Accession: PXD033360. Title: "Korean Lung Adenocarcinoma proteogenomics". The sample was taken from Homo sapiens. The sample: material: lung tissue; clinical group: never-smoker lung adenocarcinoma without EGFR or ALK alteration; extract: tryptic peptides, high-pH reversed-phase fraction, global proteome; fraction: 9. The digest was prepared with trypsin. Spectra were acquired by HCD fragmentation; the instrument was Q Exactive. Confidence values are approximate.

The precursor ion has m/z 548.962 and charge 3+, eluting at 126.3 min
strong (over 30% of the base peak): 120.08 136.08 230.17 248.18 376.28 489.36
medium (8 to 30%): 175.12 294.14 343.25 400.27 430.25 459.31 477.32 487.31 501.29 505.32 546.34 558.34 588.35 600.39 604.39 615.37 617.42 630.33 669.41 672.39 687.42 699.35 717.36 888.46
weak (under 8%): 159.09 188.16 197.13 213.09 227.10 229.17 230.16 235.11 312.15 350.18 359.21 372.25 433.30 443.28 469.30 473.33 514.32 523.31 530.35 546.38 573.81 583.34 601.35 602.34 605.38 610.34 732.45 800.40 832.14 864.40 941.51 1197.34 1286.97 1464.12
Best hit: (+229.16)-LGSAGGTDFSM(+15.99)K(+229.16)
Match probability: 0.99
PTMs: a TMT 6/10/11-plex tag on the N-terminus, oxidation on M11 and a TMT 6/10/11-plex tag on K12; Formula: C65[13C]8H119N15[15N]2O23S; Intensity explained: 45%; Protein: Protein unc-45 homolog A (UNC45A, Q9H3U1); Location: 505-516; Neutral mass: 1643.864 Da; Order taken from the database: T7-D8
Annotated peaks: [(120.08, "F immonium"), (230.17, "cleaved tag"), (343.25, "b1"), (376.28, "y1"), (400.27, "b2"), (459.31, "a3"), (469.30, "b3-H2O"), (487.31, "b3"), (523.31, "y2"), (530.35, "a4"), (546.34, "y3-CH4SO"), (558.34, "b4"), (610.34, "y3"), (615.37, "b5"), (672.39, "b6"), (888.46, "b8")]